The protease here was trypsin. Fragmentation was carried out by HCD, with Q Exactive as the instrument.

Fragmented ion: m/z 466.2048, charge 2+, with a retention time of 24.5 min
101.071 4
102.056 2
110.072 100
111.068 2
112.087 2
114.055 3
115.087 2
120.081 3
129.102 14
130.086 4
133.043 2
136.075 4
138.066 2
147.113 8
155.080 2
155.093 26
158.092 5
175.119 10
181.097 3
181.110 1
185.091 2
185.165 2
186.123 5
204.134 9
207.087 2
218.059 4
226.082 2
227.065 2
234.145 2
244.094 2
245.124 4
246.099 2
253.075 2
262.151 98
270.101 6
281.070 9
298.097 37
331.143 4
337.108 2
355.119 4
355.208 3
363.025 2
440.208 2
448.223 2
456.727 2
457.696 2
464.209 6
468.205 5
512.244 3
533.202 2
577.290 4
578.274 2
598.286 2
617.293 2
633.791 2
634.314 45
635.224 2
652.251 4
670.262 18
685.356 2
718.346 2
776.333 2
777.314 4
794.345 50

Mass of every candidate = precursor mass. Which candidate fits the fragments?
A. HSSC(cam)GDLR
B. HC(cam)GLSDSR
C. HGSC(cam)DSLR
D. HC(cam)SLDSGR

B, i.e. HC(cam)GLSDSR. How many b and y ions match? 2 for A, 10 for B, 2 for C and 4 for D.

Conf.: near certain, 99%
Labelled peaks: 110.072 -> Imm-H, 112.087 -> Imm-R-NH3, 133.043 -> Imm-C(cam), 158.092 -> y1-NH3, 175.119 -> y1, 218.059 -> internal-C(cam)G, 245.124 -> y2-NH3, 262.151 -> y2, 270.101 -> a2, 298.097 -> b2, 331.143 -> internal-C(cam)GL, 337.108 -> b3-H2O, 355.119 -> b3, 440.208 -> a4, 457.696 -> precursor-NH3++, 464.209 -> y4, 468.205 -> b4, 577.290 -> y5, 617.293 -> y6-NH3, 634.314 -> y6, 652.251 -> b6-H2O, 670.262 -> b6, 776.333 -> y7-H2O, 777.314 -> y7-NH3, 794.345 -> y7